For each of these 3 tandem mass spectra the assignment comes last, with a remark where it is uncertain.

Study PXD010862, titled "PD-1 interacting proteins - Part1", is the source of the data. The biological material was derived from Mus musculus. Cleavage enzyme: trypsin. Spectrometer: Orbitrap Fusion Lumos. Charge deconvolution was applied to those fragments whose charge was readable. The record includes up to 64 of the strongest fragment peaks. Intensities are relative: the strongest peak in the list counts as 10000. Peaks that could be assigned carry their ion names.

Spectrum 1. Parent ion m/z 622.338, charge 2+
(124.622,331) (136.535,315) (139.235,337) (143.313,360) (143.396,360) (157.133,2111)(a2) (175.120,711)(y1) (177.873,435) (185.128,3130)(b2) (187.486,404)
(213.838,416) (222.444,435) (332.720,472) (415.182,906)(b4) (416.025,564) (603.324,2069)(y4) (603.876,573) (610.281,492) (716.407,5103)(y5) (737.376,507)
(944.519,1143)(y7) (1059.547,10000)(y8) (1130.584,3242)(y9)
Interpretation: LAS(fo)DLLEWIR, fairly confident
Share of listed intensity explained: 83%

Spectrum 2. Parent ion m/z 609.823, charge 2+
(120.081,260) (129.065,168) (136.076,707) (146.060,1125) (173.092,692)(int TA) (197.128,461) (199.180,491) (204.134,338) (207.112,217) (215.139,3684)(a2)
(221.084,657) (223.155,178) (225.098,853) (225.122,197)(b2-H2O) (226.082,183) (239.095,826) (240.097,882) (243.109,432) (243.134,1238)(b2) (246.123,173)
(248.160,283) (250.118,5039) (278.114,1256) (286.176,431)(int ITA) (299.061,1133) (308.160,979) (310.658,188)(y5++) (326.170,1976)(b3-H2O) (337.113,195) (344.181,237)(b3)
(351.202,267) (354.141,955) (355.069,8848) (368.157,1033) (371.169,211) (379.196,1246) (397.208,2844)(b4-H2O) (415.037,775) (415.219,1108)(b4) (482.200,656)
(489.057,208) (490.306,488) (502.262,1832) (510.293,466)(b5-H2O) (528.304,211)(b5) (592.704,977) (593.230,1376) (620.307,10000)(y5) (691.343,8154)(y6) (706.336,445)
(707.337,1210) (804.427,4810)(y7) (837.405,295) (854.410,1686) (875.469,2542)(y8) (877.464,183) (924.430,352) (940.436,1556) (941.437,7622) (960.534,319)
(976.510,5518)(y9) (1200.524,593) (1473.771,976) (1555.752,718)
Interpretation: EITALAPSTM(cam)K, tentative; or EITALAPSTMK(cam), doubtful
Too few site-determining ions to place the modification firmly.

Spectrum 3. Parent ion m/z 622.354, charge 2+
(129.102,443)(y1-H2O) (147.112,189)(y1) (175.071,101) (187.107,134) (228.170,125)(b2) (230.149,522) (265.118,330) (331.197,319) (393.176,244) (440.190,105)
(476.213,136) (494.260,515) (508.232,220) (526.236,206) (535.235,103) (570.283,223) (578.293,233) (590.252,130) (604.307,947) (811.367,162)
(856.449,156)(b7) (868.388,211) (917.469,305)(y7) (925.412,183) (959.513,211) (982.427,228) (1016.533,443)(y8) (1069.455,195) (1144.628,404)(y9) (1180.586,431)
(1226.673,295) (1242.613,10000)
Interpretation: VKVNK(cam)DDIQK, doubtful